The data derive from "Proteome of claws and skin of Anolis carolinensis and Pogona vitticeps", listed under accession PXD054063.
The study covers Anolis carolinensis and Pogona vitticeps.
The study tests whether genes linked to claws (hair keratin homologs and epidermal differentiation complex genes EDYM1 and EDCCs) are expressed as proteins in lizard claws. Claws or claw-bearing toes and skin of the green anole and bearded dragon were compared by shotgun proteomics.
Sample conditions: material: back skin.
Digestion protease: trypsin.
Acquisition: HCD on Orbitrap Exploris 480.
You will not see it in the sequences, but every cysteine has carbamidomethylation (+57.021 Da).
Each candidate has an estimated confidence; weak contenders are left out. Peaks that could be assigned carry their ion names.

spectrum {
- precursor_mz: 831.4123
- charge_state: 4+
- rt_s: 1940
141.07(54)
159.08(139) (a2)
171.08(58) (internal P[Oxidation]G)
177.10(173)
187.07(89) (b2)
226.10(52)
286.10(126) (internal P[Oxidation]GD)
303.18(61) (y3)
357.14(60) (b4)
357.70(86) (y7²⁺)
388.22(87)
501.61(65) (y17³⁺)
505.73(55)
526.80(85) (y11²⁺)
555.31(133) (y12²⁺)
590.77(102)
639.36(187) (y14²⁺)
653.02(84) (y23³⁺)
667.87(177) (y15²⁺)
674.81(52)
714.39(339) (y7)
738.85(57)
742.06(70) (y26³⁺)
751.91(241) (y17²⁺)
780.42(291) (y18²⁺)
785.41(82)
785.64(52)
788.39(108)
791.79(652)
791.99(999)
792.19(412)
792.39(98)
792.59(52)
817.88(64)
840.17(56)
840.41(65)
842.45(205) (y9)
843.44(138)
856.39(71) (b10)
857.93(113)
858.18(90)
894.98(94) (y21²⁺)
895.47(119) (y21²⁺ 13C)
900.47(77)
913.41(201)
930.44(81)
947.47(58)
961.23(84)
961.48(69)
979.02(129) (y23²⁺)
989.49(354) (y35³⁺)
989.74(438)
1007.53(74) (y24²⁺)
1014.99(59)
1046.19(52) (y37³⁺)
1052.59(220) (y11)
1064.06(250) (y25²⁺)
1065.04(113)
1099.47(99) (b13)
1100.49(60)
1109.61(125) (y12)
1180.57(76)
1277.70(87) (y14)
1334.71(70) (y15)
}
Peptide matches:
- GEP[Oxidation]GDAGAKGDAGPP[Oxidation]GPAGATGPAGPAGPIGAP[Oxidation]GP[Oxidation]KGAR 35%
Observed mass: 3321.620 Da